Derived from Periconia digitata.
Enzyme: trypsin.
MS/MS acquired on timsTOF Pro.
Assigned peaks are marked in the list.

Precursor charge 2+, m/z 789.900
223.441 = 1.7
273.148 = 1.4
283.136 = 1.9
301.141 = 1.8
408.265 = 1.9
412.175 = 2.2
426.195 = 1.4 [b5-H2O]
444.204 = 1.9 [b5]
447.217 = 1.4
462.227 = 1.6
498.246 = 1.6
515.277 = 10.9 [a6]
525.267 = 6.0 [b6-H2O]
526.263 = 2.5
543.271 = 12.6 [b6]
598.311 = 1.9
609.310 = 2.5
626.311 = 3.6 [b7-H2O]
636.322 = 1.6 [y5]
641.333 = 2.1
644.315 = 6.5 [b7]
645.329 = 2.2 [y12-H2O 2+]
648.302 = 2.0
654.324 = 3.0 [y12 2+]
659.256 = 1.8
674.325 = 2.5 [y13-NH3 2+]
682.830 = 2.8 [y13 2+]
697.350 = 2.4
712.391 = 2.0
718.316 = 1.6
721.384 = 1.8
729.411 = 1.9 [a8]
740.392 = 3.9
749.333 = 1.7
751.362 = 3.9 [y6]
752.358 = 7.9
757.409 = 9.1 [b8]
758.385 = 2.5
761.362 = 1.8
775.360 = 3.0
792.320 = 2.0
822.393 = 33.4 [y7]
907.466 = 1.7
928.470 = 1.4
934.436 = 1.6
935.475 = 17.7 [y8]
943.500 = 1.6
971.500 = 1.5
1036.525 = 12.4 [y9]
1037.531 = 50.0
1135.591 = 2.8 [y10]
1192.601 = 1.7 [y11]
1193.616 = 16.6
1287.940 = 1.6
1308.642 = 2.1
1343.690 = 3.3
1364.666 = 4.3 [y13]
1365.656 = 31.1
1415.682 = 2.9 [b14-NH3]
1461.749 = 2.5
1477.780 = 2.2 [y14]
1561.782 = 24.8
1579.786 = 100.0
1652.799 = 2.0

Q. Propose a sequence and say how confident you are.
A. TLGDGVTIADNDFLK 99%

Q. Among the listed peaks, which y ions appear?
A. y5, y6, y7, y8, y9, y10, y11, y12, y13 and y14.